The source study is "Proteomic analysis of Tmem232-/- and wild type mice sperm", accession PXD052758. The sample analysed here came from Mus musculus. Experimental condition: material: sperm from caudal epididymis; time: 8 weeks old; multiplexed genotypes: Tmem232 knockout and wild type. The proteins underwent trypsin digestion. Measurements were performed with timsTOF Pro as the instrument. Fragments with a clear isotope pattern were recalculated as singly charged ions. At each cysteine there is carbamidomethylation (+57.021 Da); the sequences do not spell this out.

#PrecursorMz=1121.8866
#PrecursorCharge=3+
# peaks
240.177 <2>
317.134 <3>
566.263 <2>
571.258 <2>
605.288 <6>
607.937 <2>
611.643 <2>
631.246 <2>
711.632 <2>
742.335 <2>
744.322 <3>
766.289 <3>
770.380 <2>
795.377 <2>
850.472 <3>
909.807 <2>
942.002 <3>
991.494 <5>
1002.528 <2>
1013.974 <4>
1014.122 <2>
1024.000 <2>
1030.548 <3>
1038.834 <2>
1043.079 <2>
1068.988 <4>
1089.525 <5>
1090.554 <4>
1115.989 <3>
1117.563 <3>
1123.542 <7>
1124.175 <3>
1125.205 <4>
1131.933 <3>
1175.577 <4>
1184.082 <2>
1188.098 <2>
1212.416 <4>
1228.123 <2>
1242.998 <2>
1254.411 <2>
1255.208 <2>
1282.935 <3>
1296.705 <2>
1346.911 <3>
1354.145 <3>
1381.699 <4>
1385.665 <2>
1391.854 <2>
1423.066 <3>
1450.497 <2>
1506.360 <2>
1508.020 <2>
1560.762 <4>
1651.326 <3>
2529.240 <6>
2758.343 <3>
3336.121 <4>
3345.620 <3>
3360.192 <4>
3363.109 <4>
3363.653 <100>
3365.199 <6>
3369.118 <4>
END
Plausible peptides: {"VFDSGVMVIELQTHKEEEMVASALETVSER": "60%", "something else": "40%"}
Measured neutral mass: 3362.638 Da
Annotated peaks:
| m/z | ion |
|---|---|
| 605.288 | b6+ |
| 770.380 | b14-NH3++ |
| 991.494 | y9+ |
| 2529.240 | y22+ |
| 3363.653 | precursor+ |